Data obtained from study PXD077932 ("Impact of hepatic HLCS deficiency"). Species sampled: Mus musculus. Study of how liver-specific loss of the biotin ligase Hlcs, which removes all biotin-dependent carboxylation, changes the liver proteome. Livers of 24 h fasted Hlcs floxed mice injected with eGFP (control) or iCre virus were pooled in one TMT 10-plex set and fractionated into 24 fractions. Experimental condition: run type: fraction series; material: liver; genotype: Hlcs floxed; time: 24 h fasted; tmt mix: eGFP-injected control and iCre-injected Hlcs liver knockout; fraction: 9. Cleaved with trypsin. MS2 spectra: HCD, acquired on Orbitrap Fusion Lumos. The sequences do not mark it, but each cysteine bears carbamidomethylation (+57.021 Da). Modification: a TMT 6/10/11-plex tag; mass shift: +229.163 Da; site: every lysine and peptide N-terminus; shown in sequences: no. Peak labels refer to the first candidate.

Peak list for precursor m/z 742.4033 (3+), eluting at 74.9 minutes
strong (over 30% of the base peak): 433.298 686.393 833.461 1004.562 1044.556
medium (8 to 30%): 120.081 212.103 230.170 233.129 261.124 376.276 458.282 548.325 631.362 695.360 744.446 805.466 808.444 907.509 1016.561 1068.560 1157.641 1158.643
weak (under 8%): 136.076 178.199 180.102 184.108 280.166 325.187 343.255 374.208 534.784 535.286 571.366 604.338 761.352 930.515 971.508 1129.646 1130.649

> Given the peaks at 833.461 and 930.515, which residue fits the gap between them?
Gap of 97.054 observed, consistent with residue mass 97.053 for proline (P).

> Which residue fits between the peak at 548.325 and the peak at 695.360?
The difference is 147.035, which corresponds to methionine (M) with oxidation, residue mass 147.035.

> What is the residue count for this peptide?
Its length is 15 residues.

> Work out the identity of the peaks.
y1 +K = 376.276 | y2 +G = 433.298 | y3 +D = 548.325 | y4 +M[Oxidation] = 695.360 | y5 +L = 808.444 | y6 +Y = 971.508 | y7 +P = 1068.560 | y7++ = 534.784 | b1 +L = 343.255 | b2 +D = 458.282 | b3 +L = 571.366 | b4 +D = 686.393 | b5 +F = 833.461 | b6 +P = 930.515 | b7 +N = 1044.556 | b8 +L = 1157.641 | y4-CH4SO = 631.362 | y5-CH4SO = 744.446 | y6-CH4SO = 907.509 | y7-CH4SO = 1004.562 | a5 = 805.466 | a7 = 1016.561 | a8 = 1129.646 | int(PN-CO) = 184.108 | int(PN) = 212.103 | int(PY-CO) = 233.129 | int(PY) = 261.124 | int(PNL) = 325.187 | int(LPY) = 374.208 | Imm-F = 120.081 | Imm-Y = 136.076 | whole tag = 230.170 | y7++ isotope = 535.286 | a8 isotope = 1130.649 | b8 isotope = 1158.643

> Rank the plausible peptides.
{"LDLDFPNLPYLM[Oxidation]DGK": "99%"}